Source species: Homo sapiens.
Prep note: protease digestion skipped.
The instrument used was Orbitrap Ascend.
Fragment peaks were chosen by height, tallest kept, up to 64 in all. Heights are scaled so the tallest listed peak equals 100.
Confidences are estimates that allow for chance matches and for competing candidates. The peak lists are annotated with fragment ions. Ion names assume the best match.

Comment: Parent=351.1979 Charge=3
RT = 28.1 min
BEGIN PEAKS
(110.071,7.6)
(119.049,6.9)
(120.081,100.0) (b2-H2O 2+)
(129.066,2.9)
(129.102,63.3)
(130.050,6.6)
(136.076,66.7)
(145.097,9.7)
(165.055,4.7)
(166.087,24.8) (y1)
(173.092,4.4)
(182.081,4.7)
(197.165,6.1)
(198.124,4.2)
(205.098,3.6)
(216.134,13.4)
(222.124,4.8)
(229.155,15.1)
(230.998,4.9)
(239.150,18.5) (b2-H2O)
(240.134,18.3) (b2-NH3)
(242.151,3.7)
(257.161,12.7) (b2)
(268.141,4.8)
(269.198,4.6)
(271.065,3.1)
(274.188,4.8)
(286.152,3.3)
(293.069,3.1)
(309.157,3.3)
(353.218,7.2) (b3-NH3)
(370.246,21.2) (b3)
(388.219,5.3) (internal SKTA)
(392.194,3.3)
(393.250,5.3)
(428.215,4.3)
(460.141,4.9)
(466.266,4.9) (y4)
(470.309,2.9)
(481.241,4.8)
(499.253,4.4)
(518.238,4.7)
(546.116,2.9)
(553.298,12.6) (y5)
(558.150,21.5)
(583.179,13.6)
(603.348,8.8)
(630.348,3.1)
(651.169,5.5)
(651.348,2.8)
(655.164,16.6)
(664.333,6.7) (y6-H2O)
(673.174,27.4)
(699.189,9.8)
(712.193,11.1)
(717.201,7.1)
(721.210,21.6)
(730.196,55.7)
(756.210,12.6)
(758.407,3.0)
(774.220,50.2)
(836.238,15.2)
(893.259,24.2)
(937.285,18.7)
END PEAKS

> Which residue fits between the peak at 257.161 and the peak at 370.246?
The peaks are 113.085 apart, matching leucine or isoleucine (L/I) with residue mass 113.084.

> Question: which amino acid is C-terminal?
Phenylalanine, F.

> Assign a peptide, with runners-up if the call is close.
KQIESKTAF
How sure: 99%

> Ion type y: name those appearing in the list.
y1, y4 and y5.